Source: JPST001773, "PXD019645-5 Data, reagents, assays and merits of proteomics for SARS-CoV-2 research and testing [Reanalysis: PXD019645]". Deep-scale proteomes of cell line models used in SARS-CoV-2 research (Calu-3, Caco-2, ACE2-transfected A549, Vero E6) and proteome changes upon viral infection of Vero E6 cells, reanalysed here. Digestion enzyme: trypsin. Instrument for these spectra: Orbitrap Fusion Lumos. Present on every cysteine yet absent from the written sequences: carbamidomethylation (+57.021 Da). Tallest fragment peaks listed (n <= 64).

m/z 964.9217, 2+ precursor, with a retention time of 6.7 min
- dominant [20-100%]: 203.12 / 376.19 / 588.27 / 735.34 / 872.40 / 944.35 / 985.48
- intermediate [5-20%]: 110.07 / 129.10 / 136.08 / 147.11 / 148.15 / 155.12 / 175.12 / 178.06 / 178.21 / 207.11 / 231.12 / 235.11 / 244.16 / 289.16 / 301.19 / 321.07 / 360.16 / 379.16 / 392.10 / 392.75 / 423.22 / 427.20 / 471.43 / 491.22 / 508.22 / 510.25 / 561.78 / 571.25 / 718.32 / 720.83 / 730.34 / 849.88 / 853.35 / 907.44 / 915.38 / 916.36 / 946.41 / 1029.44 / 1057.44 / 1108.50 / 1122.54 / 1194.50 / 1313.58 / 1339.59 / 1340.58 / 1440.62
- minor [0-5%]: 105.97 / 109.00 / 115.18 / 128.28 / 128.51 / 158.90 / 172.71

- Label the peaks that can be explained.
  175.12 y1+ +R | 289.16 y2+ +N | 376.19 y3+ +S | 491.22 y4+ +D | 588.27 y5+ +P | 735.34 y6+ +F | 872.40 y7+ +H | 985.48 y8+ +I | 1122.54 y9+ +H | 561.78 y9++ | 1339.59 y11+ +GC | 1440.62 y12+ +T | 720.83 y12++ | 915.38 y15++ +MEE | 231.12 b2+ +VM | 360.16 b3+ +E | 944.35 b8+ | 1057.44 b9+ +I | 1194.50 b10+ +H | 571.25 y5-NH3+ | 718.32 y6-NH3+ | 203.12 a2+ | 916.36 a8+ | 1029.44 a9+ | 110.07 imm. H

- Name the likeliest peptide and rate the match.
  {"VMEETGCHIHFPDSNR": "confident"}

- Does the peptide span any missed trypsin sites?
  No, none.

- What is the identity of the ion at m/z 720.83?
  Peak at m/z 720.83, assigned y12++: the last 12 residues (TGCHIHFPDSNR), charge 2+.